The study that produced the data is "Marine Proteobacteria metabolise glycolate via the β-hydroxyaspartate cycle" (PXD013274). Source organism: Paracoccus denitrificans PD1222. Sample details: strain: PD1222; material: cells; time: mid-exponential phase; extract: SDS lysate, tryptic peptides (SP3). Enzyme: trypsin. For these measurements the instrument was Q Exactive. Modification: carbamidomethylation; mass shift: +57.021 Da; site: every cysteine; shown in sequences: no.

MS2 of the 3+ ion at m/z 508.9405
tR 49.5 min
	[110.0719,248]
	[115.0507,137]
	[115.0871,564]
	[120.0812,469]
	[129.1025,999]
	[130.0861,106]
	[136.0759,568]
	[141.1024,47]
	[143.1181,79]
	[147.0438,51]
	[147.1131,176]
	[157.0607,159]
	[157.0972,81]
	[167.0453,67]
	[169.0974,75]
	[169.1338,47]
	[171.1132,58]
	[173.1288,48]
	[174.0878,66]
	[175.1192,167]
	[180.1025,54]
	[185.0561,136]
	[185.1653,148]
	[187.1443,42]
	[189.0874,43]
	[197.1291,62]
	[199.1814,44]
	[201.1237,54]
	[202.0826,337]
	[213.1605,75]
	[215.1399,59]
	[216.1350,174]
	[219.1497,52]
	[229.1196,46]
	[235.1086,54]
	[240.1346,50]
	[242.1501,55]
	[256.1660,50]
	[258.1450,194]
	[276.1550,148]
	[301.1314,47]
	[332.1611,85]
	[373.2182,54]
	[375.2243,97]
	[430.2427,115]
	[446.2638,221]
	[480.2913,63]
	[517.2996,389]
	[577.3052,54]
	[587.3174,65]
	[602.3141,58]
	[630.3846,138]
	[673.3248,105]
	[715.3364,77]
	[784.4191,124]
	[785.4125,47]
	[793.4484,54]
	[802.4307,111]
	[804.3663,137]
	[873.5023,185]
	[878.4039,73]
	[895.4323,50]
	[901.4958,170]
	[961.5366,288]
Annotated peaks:
- y1 +K, 147.11
- y2 +E, 276.16
- y3 +V, 375.22
- y4 +A, 446.26
- y5 +A, 517.30
- y6 +L, 630.38
- y7 +Y, 793.45
- y9 +PA, 961.54
- b2 +SN, 202.08
- b8, 895.43
- y1-H2O, 129.10
- y1-NH3, 130.09
- y2-H2O, 258.15
- b2-NH3, 185.06
- b7-NH3, 715.34
- b8-NH3, 878.40
- a2, 174.09
- PA-CO internal, 141.10
- AV-CO internal, 143.12
- PA internal, 169.10
- AV internal, 171.11
- VE-CO internal, 201.12
- SK internal, 216.14
- VE internal, 229.12
- FS internal, 235.11
- AAV internal, 242.15
- LAA internal, 256.17
- PAY internal, 332.16
- PAYLAA internal, 587.32
- imm(F), 120.08
- imm(Y), 136.08
Interpretation: SNFSKPAYLAAVEK (99%)
Calculated monoisotopic mass: 1523.7984 Da | Precursor error: +0.8 ppm | Matched intensity: 61% | Backbone bonds with an ion: 9 of 13 | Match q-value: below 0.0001 | Species: Paracoccus denitrificans | Neutral mass: 1523.800 Da